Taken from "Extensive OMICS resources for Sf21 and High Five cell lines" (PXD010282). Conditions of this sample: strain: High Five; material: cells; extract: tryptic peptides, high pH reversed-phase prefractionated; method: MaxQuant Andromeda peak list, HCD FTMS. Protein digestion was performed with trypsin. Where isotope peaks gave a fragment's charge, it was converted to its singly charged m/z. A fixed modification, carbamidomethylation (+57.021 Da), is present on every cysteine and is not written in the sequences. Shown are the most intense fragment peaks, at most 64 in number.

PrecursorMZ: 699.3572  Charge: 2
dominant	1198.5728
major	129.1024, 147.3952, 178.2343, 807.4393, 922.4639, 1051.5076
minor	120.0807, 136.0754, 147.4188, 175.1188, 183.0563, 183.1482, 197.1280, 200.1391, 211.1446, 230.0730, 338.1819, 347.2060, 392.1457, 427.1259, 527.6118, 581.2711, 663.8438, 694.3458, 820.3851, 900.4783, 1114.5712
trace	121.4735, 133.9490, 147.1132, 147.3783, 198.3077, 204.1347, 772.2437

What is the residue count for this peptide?
11 residues in total.

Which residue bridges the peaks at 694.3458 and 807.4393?
The difference is 113.0935, which corresponds to leucine or isoleucine (L/I), residue mass 113.0841.

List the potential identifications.
AKFEDLINEYR, probability 0.99

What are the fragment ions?
imm(F) 120.0807; imm(Y) 136.0754; y1 175.1188; b2 200.1391; y2 338.1819; b3 347.2060; int FED 392.1457; y4 581.2711; y10 2+ 663.8438; y5 694.3458; y6 807.4393; y7 922.4639; y8 1051.5076; y9 1198.5728

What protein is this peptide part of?
5-demethoxyubiquinone hydroxylase, mitochondrial (LOC113502156, A0A7E5WG20, Trichoplusia ni), residues 77 to 87.

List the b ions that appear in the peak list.
b2 and b3.

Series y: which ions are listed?
y1, y2, y4, y5, y6, y7, y8, y9 and y10.